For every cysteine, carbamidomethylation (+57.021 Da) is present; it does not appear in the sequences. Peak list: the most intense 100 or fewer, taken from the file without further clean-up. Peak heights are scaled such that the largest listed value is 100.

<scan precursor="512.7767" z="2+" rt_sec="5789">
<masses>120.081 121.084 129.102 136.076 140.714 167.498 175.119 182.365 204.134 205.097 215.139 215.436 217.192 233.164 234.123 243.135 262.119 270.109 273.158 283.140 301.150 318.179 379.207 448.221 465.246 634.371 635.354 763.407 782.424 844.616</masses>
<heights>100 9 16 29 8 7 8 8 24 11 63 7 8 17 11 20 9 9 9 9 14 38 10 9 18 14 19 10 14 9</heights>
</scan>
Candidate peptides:
1. LEFGLFNGK: 99%
Modified residues: none | Formula: C49H73N11O13 | Calculated monoisotopic mass: 1023.5389 Da | Precursor mass error: -0.1 ppm | Explained intensity: 70% | Cleavages seen: 5 of 8 | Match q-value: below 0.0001 | Protein: Phosphoribosylaminoimidazole-succinocarboxamide synthase (purC, B4EY76) | Protein positions: 178-186 | Observed mass: 1023.539 Da
Explained peaks:
120.081 → F immonium
121.084 → F immonium isotope
129.102 → y1-H2O
204.134 → y2
205.097 → int(FG)
215.139 → a2
234.123 → int(FN-CO)
243.135 → b2
262.119 → int(FN)
301.150 → y3-NH3
318.179 → y3
448.221 → y4-NH3
465.246 → y4
635.354 → y6
782.424 → y7

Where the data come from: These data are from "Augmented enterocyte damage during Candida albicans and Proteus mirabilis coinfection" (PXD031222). Organisms in this study: Candida albicans and Proteus mirabilis HI4320. Sample details: strain: HI4320; medium: KBM cell culture medium; treatment: none (unconditioned medium); time: 5 h. Protein digestion was performed with trypsin. Spectra were acquired on Q Exactive HF.